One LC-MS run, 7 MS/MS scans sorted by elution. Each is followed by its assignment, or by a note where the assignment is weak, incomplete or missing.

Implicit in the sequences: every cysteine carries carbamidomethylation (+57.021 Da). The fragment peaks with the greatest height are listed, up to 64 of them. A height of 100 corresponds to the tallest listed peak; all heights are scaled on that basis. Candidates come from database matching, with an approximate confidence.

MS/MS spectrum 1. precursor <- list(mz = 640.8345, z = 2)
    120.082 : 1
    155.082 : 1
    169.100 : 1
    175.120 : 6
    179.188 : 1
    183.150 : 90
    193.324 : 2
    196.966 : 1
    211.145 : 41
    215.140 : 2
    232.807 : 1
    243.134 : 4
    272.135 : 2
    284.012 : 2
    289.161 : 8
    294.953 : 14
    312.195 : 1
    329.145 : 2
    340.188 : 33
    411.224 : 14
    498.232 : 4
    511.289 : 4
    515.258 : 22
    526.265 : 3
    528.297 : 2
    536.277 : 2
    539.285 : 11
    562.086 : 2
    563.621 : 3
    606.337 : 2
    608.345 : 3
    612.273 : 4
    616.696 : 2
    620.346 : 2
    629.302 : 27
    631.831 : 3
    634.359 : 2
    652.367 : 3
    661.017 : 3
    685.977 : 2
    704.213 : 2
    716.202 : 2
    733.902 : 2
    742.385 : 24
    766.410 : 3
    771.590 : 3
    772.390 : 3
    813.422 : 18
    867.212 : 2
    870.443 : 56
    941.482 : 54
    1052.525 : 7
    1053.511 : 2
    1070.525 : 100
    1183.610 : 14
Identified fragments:
| m/z | ion |
|---|---|
| 175.12 | y1 +R |
| 289.16 | y2 +N |
| 515.26 | y4 +PE |
| 629.30 | y5 +N |
| 742.39 | y6 +I |
| 813.42 | y7 +A |
| 870.44 | y8 +G |
| 941.48 | y9 +A |
| 1070.53 | y10 +E |
| 1183.61 | y11 +I |
| 211.15 | b2 +PI |
| 340.19 | b3 +E |
| 411.22 | b4 +A |
| 539.29 | b6 +GA |
| 652.37 | b7 +I |
| 766.41 | b8 +N |
| 272.14 | y2-NH3 |
| 498.23 | y4-NH3 |
| 612.27 | y5-NH3 |
| 634.36 | b7-H2O |
| 183.15 | a2 |
| 312.20 | a3 |
| 511.29 | a6 |
| 631.83 | parent-H2O^2 |
| 215.14 | internal-IE-CO |
| 243.13 | internal-IE |
| 329.15 | internal-EAGA |
Candidates:
#1 PIEAGAINPENR, 0.99

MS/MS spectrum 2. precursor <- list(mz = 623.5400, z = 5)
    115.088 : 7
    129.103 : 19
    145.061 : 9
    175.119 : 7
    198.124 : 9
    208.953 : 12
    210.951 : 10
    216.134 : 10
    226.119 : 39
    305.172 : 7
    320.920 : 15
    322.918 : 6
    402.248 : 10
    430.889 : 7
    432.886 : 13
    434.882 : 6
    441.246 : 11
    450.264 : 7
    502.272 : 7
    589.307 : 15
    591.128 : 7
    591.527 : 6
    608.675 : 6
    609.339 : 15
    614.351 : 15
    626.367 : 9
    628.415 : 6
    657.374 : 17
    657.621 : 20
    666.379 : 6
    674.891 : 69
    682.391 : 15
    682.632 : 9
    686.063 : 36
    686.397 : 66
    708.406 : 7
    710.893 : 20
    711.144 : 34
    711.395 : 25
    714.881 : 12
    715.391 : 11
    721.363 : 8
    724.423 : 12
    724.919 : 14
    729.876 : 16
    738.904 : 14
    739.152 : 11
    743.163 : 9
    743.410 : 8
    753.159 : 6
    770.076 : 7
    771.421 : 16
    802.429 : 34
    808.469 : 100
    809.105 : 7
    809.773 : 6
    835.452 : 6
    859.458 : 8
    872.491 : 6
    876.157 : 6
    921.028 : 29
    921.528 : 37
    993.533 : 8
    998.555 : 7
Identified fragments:
| m/z | ion |
|---|---|
| 175.12 | y1 +R |
| 402.25 | y3 +LN |
| 628.42 | y5 +LI |
| 998.56 | y9 |
| 626.37 | y11^2 +PR |
| 674.89 | y12^2 +P |
| 450.26 | y12^3 |
| 724.42 | y13^2 +V |
| 808.47 | y15^2 +PA |
| 872.49 | y16^2 +Q |
| 921.03 | y17^2 +P |
| 614.35 | y17^3 |
| 686.06 | y19^3 +SK |
| 666.38 | y12-NH3^2 |
| 441.25 | internal-SKPQ |
| 686.40 | y19^3 13C |
| 724.92 | y13^2 13C |
| 921.53 | y17^2 13C |
Candidates:
#1 EEERQTQRSKPQPAVPPRPSADLILNR picked at isotope +1, 0.90

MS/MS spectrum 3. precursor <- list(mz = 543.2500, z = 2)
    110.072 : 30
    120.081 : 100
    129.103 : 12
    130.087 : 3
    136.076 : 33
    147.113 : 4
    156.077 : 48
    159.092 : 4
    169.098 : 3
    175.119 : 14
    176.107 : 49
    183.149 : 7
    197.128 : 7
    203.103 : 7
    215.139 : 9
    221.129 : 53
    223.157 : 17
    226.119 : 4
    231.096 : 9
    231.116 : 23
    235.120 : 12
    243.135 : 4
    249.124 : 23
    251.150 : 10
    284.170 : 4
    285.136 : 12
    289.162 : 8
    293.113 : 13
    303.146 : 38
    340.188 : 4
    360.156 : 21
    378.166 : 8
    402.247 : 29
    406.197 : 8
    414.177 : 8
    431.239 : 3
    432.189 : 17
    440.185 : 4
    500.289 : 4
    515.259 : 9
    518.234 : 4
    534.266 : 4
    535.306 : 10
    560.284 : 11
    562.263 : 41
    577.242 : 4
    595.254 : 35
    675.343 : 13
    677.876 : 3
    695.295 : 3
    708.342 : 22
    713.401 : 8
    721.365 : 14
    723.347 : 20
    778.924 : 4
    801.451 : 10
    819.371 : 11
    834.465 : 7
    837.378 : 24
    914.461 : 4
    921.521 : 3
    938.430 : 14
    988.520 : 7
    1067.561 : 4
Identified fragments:
| m/z | ion |
|---|---|
| 156.08 | y1 +H |
| 303.15 | y2 +F |
| 432.19 | y3 +E |
| 595.25 | y4 +Y |
| 708.34 | y5 +I |
| 837.38 | y6 +E |
| 938.43 | y7 +T |
| 249.12 | b2 +FT |
| 378.17 | b3 +E |
| 285.14 | y2-H2O |
| 414.18 | y3-H2O |
| 577.24 | y4-H2O |
| 819.37 | y6-H2O |
| 231.12 | b2-H2O |
| 360.16 | b3-H2O |
| 221.13 | a2 |
| 203.10 | internal-TE-CO |
| 215.14 | internal-EI-CO |
| 231.10 | internal-TE |
| 243.14 | internal-EI |
| 293.11 | internal-YE |
| 406.20 | internal-EIY |
| 440.19 | internal-YEF |
| 110.07 | immonium H |
| 120.08 | immonium F |
| 136.08 | immonium Y |
Candidates:
#1 FTEIYEFH, 0.99

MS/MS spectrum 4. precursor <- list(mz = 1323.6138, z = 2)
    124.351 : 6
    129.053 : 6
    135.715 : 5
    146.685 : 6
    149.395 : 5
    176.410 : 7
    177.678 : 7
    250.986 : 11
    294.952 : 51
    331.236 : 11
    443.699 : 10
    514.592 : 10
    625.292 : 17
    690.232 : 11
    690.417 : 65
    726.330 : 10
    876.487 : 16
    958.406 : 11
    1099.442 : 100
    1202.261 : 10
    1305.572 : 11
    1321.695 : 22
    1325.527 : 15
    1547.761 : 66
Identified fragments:
| m/z | ion |
|---|---|
| 331.24 | y3 +AIK |
| 690.42 | y6 +PYV |
| 876.49 | y8 +GE |
| 1321.70 | y12 |
| 1547.76 | y14 +PE |
| 625.29 | b6 |
| 1099.44 | b10 |
| 1325.53 | b12 +PE |
Candidates:
#1 PLDSPDETEDPEPNYAGEPYVAIK, 0.90

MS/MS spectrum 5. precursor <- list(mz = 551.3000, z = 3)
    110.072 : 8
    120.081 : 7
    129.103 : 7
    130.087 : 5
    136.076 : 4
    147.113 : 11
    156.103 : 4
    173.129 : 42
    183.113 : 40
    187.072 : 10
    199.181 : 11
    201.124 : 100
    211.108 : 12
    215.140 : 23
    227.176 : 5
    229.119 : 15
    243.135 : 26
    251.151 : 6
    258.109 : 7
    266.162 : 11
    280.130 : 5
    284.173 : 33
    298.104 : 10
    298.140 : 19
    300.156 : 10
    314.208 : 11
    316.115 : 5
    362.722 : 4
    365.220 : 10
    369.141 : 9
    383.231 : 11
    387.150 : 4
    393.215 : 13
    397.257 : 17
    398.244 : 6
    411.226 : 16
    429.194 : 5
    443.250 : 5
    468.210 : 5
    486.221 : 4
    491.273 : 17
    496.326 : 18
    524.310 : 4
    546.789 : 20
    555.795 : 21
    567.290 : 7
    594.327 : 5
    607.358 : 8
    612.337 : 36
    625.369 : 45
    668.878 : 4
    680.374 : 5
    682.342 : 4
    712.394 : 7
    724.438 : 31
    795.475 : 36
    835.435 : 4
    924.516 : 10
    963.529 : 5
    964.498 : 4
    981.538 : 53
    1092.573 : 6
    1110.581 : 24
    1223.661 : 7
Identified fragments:
| m/z | ion |
|---|---|
| 147.11 | y1 +K |
| 284.17 | y2 +H |
| 397.26 | y3 +I |
| 496.33 | y4 +V |
| 625.37 | y5 +E |
| 724.44 | y6 +V |
| 362.72 | y6^2 |
| 795.48 | y7 +A |
| 398.24 | y7^2 |
| 924.52 | y8 +E |
| 981.54 | y9 +G |
| 491.27 | y9^2 |
| 1110.58 | y10 +E |
| 555.80 | y10^2 |
| 1223.66 | y11 +L |
| 612.34 | y11^2 |
| 668.88 | y12^2 +L |
| 712.39 | y13^2 +S |
| 229.12 | b2 +EV |
| 129.10 | y1-H2O |
| 130.09 | y1-NH3 |
| 266.16 | y2-H2O |
| 607.36 | y5-H2O |
| 963.53 | y9-H2O |
| 1092.57 | y10-H2O |
| 546.79 | y10-H2O^2 |
| 211.11 | b2-H2O |
| 298.14 | b3-H2O |
| 411.23 | b4-H2O |
| 524.31 | b5-H2O |
| 201.12 | a2 |
| 187.07 | internal-EG |
| 199.18 | internal-LL-CO |
| 215.14 | internal-LE-CO |
| 227.18 | internal-LL |
| 243.14 | internal-LE |
| 251.15 | internal-IH |
| 258.11 | internal-GEA |
| 298.10 | internal-EGE-H2O |
| 300.16 | internal-LEG |
| 314.21 | internal-SLL |
| 316.12 | internal-EGE |
| 387.15 | internal-EGEA |
| 443.25 | internal-SLLE |
| 110.07 | immonium H |
Candidates:
#1 EVSLLEGEAVEVIHK, 0.99

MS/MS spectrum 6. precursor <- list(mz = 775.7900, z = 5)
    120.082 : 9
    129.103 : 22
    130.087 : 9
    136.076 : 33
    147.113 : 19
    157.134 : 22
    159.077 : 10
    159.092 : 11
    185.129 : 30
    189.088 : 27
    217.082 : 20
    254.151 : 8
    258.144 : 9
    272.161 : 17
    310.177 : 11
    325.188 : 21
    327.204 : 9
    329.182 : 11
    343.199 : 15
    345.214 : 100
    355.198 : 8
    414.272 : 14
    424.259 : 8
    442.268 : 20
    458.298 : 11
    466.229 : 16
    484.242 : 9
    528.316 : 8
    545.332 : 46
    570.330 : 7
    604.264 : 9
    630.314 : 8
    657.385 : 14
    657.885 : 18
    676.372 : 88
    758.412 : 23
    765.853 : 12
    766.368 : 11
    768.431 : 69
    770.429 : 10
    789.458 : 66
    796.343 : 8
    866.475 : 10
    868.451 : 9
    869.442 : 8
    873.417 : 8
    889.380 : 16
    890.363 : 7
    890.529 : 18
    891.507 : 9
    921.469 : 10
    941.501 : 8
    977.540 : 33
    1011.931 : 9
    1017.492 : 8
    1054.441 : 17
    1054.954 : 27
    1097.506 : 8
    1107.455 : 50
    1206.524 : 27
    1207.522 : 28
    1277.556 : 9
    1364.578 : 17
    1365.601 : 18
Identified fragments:
| m/z | ion |
|---|---|
| 147.11 | y1 +K |
| 345.21 | y3 +PT |
| 458.30 | y4 +L |
| 545.33 | y5 +S |
| 676.37 | y6 +M |
| 789.46 | y7 +L |
| 977.54 | b8 |
| 129.10 | y1-H2O |
| 130.09 | y1-NH3 |
| 327.20 | y3-H2O |
| 254.15 | internal-GTL-H2O |
| 272.16 | internal-GTL |
| 120.08 | immonium F |
| 136.08 | immonium Y |
| 159.09 | immonium W |
Candidates:
#1 HLPAPKWFDGQRAAENRQGTLTEYCGTLMSLPTK picked at isotope +1, 0.50

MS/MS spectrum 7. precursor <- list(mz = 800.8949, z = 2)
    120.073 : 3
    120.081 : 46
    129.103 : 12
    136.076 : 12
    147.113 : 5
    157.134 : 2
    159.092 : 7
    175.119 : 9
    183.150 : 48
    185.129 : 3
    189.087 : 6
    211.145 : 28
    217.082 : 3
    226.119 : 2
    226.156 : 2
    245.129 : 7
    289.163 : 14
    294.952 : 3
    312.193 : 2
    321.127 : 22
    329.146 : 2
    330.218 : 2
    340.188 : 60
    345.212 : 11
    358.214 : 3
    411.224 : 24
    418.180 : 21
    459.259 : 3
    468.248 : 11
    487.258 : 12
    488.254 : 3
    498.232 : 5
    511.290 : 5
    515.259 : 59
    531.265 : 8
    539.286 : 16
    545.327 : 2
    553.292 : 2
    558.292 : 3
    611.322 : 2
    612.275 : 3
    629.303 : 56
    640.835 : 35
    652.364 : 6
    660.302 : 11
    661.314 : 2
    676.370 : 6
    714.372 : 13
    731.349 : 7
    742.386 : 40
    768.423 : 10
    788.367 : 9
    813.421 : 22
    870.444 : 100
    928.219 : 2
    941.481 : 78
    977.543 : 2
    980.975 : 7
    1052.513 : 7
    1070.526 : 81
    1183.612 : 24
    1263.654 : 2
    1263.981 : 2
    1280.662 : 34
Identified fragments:
| m/z | ion |
|---|---|
| 175.12 | y1 +R |
| 289.16 | y2 +N |
| 515.26 | y4 +PE |
| 629.30 | y5 +N |
| 742.39 | y6 +I |
| 813.42 | y7 +A |
| 870.44 | y8 +G |
| 941.48 | y9 +A |
| 1070.53 | y10 +E |
| 1183.61 | y11 +I |
| 1280.66 | y12 +P |
| 640.84 | y12^2 |
| 714.37 | y13^2 +F |
| 321.13 | b2 +[+42.0106]-MF |
| 418.18 | b3 +P |
| 531.27 | b4 +I |
| 660.30 | b5 +E |
| 731.35 | b6 +A |
| 788.37 | b7 +G |
| 498.23 | y4-NH3 |
| 612.28 | y5-NH3 |
| 1052.51 | y10-H2O |
| 157.13 | internal-AI-CO |
| 183.15 | internal-PI-CO |
| 185.13 | internal-AI |
| 211.15 | internal-PI |
| 245.13 | internal-FP |
| 329.15 | internal-EAGA |
| 340.19 | internal-PIE |
| 358.21 | internal-FPI |
| 411.22 | internal-PIEA |
| 468.25 | internal-PIEAG |
| 487.26 | internal-FPIE |
| 539.29 | internal-PIEAGA |
| 120.08 | immonium F |
Candidates:
#1 [+42.0106]-MFPIEAGAINPENR, 0.99

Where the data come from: Sample organism: Homo sapiens. Fragmentation: HCD.